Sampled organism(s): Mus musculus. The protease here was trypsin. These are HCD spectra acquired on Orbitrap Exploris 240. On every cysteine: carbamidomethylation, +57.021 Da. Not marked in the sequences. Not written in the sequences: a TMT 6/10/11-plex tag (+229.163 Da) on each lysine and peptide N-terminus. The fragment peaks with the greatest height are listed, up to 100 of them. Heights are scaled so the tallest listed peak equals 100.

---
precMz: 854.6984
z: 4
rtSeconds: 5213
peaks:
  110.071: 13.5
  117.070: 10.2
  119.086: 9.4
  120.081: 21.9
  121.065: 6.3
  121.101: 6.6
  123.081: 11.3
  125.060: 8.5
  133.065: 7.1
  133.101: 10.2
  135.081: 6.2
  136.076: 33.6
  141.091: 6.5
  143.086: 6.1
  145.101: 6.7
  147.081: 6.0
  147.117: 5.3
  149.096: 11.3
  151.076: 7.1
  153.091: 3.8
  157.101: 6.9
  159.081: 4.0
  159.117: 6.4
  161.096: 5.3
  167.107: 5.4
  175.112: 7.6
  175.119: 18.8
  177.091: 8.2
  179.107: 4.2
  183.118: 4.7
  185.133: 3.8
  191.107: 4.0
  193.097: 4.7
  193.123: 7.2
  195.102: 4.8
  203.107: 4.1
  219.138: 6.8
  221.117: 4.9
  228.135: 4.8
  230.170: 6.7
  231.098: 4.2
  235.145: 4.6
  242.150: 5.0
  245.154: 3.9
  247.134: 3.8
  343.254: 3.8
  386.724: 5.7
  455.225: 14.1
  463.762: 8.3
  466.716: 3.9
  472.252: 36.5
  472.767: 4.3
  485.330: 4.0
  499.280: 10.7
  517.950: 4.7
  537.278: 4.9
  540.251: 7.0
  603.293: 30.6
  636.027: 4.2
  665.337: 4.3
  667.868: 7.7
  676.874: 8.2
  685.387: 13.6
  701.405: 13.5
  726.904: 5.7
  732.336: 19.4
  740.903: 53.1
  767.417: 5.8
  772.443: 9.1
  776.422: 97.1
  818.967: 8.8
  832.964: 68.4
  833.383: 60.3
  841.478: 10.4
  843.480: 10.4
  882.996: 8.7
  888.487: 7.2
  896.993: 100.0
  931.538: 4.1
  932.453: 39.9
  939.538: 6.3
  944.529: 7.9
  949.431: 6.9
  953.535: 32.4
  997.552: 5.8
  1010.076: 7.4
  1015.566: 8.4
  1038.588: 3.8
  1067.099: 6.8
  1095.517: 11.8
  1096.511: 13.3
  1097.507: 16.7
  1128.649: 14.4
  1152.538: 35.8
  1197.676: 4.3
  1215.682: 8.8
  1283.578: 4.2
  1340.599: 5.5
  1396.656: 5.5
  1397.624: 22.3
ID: LAASEAATAISHQAIQILGGMGYVTEMPAER (confidence 99%)
Elemental formula: C145[13C]4H244N39[15N]O47S2; Monoisotopic mass: 3414.7479 Da; Precursor mass error: +4.9 ppm; Cleavages seen: 26 of 30; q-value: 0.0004; Protein: Short-chain specific acyl-CoA dehydrogenase, mitochondrial (Acads, Q07417); Species: Mus musculus; Precursor neutral mass: 3414.764 Da
Assigned peaks: 896.993 [b16(2+)], 776.422 [b14(2+)], 832.964 [b15(2+)], 833.383 [y7], 740.903 [b13(2+)], 932.453 [y8], 472.252 [y4], 1152.538 [y10], 136.076 [immonium Y], 953.535 [b17(2+)], 603.293 [y5], 1397.624 [y13], 732.336 [y6], 175.119 [y1], 1097.507 [y9 2nd isotope], 1128.649 [b10], 455.225 [y4-17], 701.405 [b5], 110.071 [immonium H], 1096.511 [y9 isotope], 1095.517 [y9], 843.480 [b7], 772.443 [b6], 1215.682 [b11], 1015.566 [b9], 676.874 [b12(2+)], 944.529 [b8], 667.868 [b12-18(2+)], 1010.076 [b18(2+)], 888.487 [b16-17(2+)], 1067.099 [b20(2+)], 230.170 [cleaved tag], 767.417 [b14-18(2+)], 997.552 [b9-18], 1340.599 [y12], 242.150 [int IQ], 228.135 [int LGG], 1197.676 [b11-18], 231.098 [int TE], 1283.578 [y11], 485.330 [b3], 343.254 [b1], 1038.588 [b19(2+)]